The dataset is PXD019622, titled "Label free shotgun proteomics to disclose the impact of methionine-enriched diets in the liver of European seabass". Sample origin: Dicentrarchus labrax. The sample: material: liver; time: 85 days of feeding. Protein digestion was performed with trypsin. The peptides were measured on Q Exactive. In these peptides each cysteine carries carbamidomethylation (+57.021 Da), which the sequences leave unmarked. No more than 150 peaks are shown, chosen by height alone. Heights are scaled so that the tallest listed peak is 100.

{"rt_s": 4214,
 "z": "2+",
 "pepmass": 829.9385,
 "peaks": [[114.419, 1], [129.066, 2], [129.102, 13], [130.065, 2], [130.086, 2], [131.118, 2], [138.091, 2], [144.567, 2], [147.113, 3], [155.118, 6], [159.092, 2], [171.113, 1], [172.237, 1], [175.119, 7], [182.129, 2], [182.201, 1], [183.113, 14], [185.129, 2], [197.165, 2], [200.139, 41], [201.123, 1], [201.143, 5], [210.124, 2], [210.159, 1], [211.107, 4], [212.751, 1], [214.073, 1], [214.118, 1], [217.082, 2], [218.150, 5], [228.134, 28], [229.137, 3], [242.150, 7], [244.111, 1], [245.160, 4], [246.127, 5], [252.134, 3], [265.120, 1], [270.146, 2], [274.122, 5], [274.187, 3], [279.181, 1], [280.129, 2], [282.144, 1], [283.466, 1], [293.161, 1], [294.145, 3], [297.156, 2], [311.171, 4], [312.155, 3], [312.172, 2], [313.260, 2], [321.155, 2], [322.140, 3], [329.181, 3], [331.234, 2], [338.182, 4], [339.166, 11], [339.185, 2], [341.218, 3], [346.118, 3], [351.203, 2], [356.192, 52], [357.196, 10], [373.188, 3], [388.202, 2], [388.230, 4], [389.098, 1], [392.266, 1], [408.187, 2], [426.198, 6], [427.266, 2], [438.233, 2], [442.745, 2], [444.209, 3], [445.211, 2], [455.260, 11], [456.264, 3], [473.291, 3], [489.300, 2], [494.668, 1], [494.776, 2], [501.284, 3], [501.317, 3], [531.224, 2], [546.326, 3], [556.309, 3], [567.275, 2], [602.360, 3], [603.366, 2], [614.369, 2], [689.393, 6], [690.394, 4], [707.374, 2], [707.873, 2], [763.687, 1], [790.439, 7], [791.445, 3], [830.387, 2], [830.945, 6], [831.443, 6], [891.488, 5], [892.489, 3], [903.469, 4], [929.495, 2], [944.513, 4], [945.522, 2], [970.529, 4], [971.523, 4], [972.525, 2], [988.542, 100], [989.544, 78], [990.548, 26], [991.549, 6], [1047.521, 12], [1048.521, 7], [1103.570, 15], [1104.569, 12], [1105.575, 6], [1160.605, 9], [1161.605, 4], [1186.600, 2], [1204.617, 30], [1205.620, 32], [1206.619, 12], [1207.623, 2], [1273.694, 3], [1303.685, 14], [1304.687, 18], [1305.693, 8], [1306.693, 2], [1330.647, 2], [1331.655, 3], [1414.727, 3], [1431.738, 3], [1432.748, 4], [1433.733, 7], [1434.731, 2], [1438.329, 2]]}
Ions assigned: 175.119 (y1) | 183.113 (internal VT-H2O) | 200.139 (a2) | 201.123 (internal VT) | 201.143 (a2+i) | 210.124 (b2-H2O) | 211.107 (b2-NH3) | 214.118 (internal NV) | 217.082 (internal TD) | 228.134 (b2) | 229.137 (b2+i) | 242.150 (internal LQ) | 274.187 (y2) | 311.171 (internal QVT-H2O) | 312.172 (internal QVT-H2O+i) | 329.181 (internal QVT) | 338.182 (b3-H2O) | 339.166 (b3-NH3) | 341.218 (internal LQV) | 356.192 (b3) | 357.196 (b3+i) | 388.230 (y3) | 427.266 (a4) | 438.233 (b4-NH3) | 444.209 (internal QVTD) | 455.260 (b4) | 456.264 (b4+i) | 494.776 (y9²⁺) | 501.317 (y4) | 556.309 (b5) | 602.360 (y5) | 603.366 (y5+i) | 689.393 (y6) | 690.394 (y6+i) | 707.374 (y13-H2O²⁺) | 707.873 (y13-H2O²⁺+i) | 790.439 (y7) | 791.445 (y7+i) | 891.488 (y8) | 892.489 (y8+i) | 970.529 (y9-H2O) | 971.523 (y9-NH3) | 972.525 (y9-NH3+i) | 988.542 (y9) | 989.544 (y9+i) | 990.548 (y9+2i) | 991.549 (y9+3i) | 1103.570 (y10) | 1104.569 (y10+i) | 1105.575 (y10+2i) | 1186.600 (y11-H2O) | 1204.617 (y11) | 1205.620 (y11+i) | 1206.619 (y11+2i) | 1207.623 (y11+3i) | 1303.685 (y12) | 1304.687 (y12+i) | 1305.693 (y12+2i) | 1306.693 (y12+3i) | 1414.727 (y13-NH3) | 1431.738 (y13) | 1432.748 (y13+i)
Candidate: NLQVTDPTTSTLNVR [0.99]
Calculated mass: 1657.8635 Da; Explained intensity: 75%; Bonds covered: 13 of 14; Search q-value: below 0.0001; Precursor neutral mass: 1657.862 Da; Residues the ladder does not order: N1-L2